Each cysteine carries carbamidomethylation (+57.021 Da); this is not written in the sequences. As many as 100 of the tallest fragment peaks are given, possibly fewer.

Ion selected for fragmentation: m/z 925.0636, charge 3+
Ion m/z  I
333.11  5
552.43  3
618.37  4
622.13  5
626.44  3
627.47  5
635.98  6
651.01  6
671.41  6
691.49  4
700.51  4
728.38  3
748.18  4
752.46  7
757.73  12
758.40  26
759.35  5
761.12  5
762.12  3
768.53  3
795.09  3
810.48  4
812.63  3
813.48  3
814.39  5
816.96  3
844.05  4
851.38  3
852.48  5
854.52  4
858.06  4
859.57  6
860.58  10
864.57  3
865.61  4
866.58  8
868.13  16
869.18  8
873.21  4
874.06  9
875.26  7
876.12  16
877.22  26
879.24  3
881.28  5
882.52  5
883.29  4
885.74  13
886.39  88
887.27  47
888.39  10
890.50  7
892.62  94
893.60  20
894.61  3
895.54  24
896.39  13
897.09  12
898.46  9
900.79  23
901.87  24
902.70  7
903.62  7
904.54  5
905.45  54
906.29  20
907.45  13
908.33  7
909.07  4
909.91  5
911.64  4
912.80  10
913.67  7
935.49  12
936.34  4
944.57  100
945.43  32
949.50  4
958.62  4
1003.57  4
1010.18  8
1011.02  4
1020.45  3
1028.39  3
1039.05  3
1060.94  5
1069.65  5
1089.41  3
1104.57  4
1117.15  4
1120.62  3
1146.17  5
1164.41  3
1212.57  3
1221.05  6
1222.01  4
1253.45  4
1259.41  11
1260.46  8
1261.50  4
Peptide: GPPEGSETMPYIDES(ph)PTM(ox)SPQLSAR
Est. probability: 98%
Modified residues: phosphorylation on S15 and oxidation on M18
Molecular formula: C113H178N29O46PS2
Monoisotopic mass: 2772.1660 Da
Explained intensity: 48%
Measured neutral mass: 2772.169 Da
Peak identities: 944.57 y16^2; 892.62 precursor-98^3; 886.39 b9; 905.45 y8; 887.27 b9 M+1; 758.40 y7; 895.54 y16-98^2; 906.29 y8 M+1; 885.74 b17-98^2; 757.73 y13^2; 1259.41 b12; 1260.46 b12 M+1; 671.41 y6; 759.35 y7 M+1; 333.11 y3

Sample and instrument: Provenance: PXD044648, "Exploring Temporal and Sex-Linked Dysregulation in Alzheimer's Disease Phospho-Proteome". Source species: Mus musculus. Global hippocampal phosphoproteome profiling of the 5XFAD familial Alzheimer's disease mouse model versus wild-type mice across three ages (three, six and nine months) with equal numbers of males and females. These runs belong to the nine-month time point. Recorded for this sample: material: hippocampus; time: 9 months of age; extract: TiO2-enriched phosphopeptides. Digestion of the proteins employed trypsin. Tandem mass spectra were obtained on LTQ Orbitrap Elite by means of CID fragmentation. Expect fragment mass errors of up to 0.5 m/z.